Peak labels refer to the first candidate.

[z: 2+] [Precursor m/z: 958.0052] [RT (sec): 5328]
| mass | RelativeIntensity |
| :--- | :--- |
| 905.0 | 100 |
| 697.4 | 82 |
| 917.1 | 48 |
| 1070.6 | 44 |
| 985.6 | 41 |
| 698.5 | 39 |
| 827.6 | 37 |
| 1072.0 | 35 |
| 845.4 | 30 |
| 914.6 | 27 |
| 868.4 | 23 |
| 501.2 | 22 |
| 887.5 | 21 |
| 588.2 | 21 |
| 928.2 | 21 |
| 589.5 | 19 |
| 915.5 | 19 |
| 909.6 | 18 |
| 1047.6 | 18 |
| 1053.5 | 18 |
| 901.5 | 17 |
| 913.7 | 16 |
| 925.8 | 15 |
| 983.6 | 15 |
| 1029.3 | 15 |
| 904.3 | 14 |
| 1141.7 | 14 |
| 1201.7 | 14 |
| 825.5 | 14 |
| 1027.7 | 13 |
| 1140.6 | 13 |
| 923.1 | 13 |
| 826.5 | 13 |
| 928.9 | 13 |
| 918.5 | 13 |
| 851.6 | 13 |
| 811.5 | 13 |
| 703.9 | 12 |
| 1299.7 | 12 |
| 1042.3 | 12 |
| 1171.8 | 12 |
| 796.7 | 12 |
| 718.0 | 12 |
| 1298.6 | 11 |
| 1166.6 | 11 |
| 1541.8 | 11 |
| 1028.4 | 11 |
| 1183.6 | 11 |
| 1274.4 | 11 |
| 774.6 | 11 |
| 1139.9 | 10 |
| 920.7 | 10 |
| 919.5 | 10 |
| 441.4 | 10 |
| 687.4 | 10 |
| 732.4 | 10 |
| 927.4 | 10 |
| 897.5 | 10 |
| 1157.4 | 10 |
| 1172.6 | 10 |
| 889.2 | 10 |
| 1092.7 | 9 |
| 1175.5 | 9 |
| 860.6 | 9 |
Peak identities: no ion series assigned
ID: not identified

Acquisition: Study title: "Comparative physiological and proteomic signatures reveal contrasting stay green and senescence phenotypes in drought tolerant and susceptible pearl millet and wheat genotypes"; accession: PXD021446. The study covers Triticum aestivum and [Pennisetum] glaucum subsp. monodii. Sample conditions: extract: total protein, SDS-PAGE pre-fractionated, in-gel tryptic digest. Cleaved with trypsin. MS2 spectra: CID, acquired on LTQ Orbitrap Elite. Expect fragment mass errors of up to 0.5 m/z.